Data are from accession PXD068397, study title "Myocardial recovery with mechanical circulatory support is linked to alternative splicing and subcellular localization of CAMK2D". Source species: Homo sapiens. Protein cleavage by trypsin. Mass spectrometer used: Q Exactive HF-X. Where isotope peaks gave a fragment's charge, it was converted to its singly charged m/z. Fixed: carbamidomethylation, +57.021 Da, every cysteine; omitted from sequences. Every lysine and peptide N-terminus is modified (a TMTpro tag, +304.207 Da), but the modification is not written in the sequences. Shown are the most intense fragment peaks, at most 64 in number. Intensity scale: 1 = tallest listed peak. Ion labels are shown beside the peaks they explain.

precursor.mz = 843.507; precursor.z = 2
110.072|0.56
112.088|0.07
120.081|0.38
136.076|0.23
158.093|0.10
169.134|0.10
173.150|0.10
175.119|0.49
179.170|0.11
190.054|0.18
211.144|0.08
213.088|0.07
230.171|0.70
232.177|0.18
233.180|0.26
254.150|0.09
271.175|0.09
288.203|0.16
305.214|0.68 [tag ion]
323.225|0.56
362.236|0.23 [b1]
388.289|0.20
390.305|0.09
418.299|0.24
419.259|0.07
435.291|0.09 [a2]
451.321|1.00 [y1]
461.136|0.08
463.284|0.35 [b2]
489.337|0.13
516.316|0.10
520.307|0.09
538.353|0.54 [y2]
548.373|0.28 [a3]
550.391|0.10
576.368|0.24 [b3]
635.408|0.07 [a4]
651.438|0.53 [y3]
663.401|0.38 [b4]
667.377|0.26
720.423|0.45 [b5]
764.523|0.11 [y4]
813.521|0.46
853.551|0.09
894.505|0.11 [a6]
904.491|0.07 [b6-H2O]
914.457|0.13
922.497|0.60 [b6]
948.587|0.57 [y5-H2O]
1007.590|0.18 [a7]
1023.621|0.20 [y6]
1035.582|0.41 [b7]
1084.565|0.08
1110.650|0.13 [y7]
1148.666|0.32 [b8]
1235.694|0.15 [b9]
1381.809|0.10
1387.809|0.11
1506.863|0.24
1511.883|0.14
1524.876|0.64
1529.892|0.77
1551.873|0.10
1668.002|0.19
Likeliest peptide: GTLSGW(ox)ILSK, 0.90
Elemental formula: C65[13C]14H130N14[15N]4O21 | Theoretical neutral mass: 1685.0009 Da | Share of listed intensity explained: 46% | Backbone bonds with an ion: 9 of 9 | Protein match: Calnexin (CANX, P27824) | Organism: Homo sapiens | Observed mass: 1684.999 Da